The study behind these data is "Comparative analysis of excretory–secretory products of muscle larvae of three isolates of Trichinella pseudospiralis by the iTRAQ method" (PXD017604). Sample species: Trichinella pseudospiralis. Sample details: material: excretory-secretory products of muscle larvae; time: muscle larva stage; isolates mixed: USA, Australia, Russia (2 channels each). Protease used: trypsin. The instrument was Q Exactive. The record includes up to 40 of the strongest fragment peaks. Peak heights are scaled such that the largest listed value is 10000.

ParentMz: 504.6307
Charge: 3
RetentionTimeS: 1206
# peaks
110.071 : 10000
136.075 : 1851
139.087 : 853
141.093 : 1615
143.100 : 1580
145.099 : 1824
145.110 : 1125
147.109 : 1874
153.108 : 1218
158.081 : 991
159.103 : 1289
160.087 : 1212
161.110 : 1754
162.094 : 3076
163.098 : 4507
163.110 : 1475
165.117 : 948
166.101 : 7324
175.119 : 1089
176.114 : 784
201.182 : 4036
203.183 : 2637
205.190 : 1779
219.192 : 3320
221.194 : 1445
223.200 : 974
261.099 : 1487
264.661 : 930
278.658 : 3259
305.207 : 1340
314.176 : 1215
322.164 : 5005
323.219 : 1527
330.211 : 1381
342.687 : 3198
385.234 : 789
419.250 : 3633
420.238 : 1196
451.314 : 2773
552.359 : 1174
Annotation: 110.071 = H immonium, 419.250 = b1, 278.658 = b2++, 342.687 = b4++, 451.314 = y1, 136.075 = Y immonium, 305.207 = cleaved tag, 314.176 = b3++, 552.359 = y2
Best hit: (+304.21)-NHAGIYTK(+304.21)
Certainty: near certain, 99%
PTMs: an iTRAQ 8-plex tag on the N-terminus and an iTRAQ 8-plex tag on K8 | Molecular formula: C54[13C]14H110N18[15N]2O18 | Theoretical neutral mass: 1510.8717 Da | Mass error: -1.0 ppm | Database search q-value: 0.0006 | Residues whose order the peaks leave open: I5-Y6